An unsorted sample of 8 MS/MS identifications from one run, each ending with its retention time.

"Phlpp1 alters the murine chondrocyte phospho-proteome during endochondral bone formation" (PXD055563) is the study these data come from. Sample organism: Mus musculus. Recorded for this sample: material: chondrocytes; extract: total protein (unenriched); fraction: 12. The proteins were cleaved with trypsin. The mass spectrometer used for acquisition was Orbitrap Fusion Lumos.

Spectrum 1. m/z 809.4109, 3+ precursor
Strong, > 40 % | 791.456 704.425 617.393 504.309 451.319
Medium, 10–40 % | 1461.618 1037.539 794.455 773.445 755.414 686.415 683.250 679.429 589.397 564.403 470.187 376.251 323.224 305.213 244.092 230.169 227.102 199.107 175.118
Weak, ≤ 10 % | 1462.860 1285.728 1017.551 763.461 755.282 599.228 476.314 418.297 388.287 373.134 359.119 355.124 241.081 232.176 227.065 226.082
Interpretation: [TMTpro]-AQLSSPEDQEDQDDIK[TMTpro] (confidence 99%)
Assignments:
  199.11 int PE-CO
  227.10 int PE
  244.09 int DQ
  305.21 intact tag
  355.12 int EDQ-H2O
  359.12 int DQD
  373.13 int EDQ
  376.25 b1
  451.32 y1
  470.19 int PEDQ
  476.31 a2
  504.31 b2
  564.40 y2
  589.40 a3
  599.23 int PEDQE
  617.39 b3
  679.43 y3
  686.42 b4-H2O
  704.43 b4
  763.46 a5
  773.45 b5-H2O
  791.46 b5
  794.46 y4
  1017.55 b7
  1037.54 y6
Eluted at 63.0 min

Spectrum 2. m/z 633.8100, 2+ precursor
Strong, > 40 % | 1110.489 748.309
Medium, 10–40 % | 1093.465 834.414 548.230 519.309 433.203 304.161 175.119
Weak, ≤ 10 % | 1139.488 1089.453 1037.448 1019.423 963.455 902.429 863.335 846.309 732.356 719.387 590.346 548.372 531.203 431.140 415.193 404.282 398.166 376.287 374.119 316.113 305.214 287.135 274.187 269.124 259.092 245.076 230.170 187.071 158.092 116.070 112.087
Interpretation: [TMTpro]-VDAEDEER (confidence 99%)
Assignments:
  112.09 Imm-R-NH3
  158.09 y1-NH3
  175.12 y1
  187.07 int DA
  245.08 int ED
  259.09 int EE
  287.14 y2-NH3
  304.16 y2
  305.21 intact tag
  316.11 int DAE
  374.12 int EDE
  376.29 a1
  404.28 b1
  415.19 y3-H2O
  431.14 int DAED
  433.20 y3
  519.31 b2
  531.20 y4-NH3
  548.23 y4
  590.35 b3
  719.39 b4
  748.31 y6
  834.41 b5
  846.31 y7-NH3
  863.34 y7
  963.46 b6
Eluted at 32.5 min

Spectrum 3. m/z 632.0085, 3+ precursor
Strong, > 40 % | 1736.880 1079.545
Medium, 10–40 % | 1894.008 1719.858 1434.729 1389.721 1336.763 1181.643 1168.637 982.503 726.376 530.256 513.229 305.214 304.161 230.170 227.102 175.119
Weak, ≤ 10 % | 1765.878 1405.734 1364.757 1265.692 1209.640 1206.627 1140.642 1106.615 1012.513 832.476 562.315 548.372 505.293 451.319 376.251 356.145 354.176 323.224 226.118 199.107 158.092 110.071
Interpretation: [TMTpro]-AEGPRPGGAAPVPEER (confidence 99%)
Assignments:
  158.09 y1-NH3
  175.12 y1
  199.11 int PE-CO
  227.10 int PE
  304.16 y2
  305.21 intact tag
  354.18 int PGGAA
  356.15 int PEE
  376.25 b1
  505.29 b2
  513.23 y4-NH3
  530.26 y4
  562.32 b3
  726.38 y6
  1079.55 y11
  1140.64 a10
  1168.64 b10
  1265.69 b11
  1336.76 a12
  1364.76 b12
  1389.72 y14
  1894.01 precursor
Eluted at 40.4 min

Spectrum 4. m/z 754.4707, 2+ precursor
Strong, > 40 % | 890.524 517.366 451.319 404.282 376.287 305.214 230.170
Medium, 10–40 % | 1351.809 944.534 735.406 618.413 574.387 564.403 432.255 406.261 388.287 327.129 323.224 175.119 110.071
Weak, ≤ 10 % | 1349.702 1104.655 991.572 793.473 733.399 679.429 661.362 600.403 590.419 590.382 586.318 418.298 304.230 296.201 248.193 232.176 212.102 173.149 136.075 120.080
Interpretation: [TMTpro]-VLTPNDLK[TMTpro] (confidence 99%)
Assignments:
  212.10 int PN
  305.21 intact tag
  327.13 int PND
  376.29 a1
  404.28 b1
  451.32 y1
  517.37 b2
  564.40 y2
  590.42 a3
  600.40 b3-H2O
  618.41 b3
  679.43 y3
  793.47 y4
  890.52 y5
  944.53 b6
  991.57 y6
  1104.66 y7
Eluted at 80.9 min

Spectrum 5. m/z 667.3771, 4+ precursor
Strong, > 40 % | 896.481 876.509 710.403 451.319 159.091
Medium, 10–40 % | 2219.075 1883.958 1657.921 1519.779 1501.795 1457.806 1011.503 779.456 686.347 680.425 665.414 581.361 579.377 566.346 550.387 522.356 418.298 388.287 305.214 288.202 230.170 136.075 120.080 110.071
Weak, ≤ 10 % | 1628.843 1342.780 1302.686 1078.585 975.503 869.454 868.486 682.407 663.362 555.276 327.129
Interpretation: [TMTpro]-LYEWISIDK[TMTpro]DDTGAK[TMTpro] (confidence 99%)
Assignments:
  136.08 Imm-Y
  159.09 Imm-W
  305.21 intact tag
  418.30 b1
  451.32 y1
  522.36 y2
  579.38 y3
  581.36 b2
  663.36 int DK[TMTpro]D
  680.43 y4
  682.41 a3
  710.40 b3
  868.49 a4
  896.48 b4
  1078.59 b6-H2O
  1342.78 y7
  1457.81 y8
  1657.92 y10
Eluted at 103.8 min

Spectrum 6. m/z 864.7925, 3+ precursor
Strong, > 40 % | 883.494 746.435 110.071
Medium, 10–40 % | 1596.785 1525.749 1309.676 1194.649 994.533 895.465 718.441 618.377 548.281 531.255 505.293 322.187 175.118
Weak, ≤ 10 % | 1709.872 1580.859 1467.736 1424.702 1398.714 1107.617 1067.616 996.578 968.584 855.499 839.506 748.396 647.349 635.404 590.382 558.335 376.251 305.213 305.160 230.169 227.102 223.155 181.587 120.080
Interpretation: [TMTpro]-AELQHIATDDSLVFTVPEFR (confidence 99%)
Assignments:
  110.07 Imm-H
  120.08 Imm-F
  175.12 y1
  227.10 int PE
  305.16 y2-NH3
  305.21 intact tag
  322.19 y2
  376.25 b1
  505.29 b2
  531.26 y4-NH3
  548.28 y4
  590.38 a3
  618.38 b3
  647.35 y5
  718.44 a4
  746.44 b4
  748.40 y6
  855.50 a5
  883.49 b5
  895.47 y7
  968.58 a6
  994.53 y8
  996.58 b6
  1067.62 b7
  1107.62 y9
  1194.65 y10
  1309.68 y11
  1398.71 b10
  1424.70 y12
  1467.74 b11-H2O
  1525.75 y13
  1596.79 y14
  1709.87 y15
Eluted at 108.6 min

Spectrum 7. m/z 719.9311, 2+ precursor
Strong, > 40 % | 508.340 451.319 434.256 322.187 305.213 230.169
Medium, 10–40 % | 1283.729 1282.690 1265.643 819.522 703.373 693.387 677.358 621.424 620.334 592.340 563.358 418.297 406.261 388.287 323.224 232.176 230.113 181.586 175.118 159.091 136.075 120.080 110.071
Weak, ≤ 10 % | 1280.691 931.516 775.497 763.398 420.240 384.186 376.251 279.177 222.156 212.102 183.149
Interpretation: [TMTpro]-EWTPLGK[TMTpro] (confidence 98%)
Assignments:
  159.09 Imm-W
  305.21 intact tag
  406.26 a1
  434.26 b1
  451.32 y1
  508.34 y2
  592.34 a2
  620.33 b2
  621.42 y3
  693.39 a3
  703.37 b3-H2O
  819.52 y5
  931.52 b5
Eluted at 82.3 min

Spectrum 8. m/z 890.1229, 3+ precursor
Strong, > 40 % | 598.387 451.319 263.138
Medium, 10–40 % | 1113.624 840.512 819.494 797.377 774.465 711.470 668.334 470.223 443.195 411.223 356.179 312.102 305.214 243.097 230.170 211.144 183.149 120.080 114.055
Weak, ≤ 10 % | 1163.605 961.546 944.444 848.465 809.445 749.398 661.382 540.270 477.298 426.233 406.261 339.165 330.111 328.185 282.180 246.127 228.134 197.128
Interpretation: [Acetyl]-AELNPLAEELSC[Carbamidomethyl]SVC[Carbamidomethyl]LELFK[TMTpro] (confidence 99%)
Assignments:
  114.06 b1
  120.08 Imm-F
  183.15 int PL-CO
  211.14 int PL
  228.13 int LN
  243.10 b2
  282.18 int PLA
  305.21 intact tag
  328.19 a3
  356.18 b3
  411.22 int PLAE
  451.32 y1
  470.22 b4
  477.30 y5(2+)
  598.39 y2
  711.47 y3
  840.51 y4
  1113.62 y6
Eluted at 133.4 min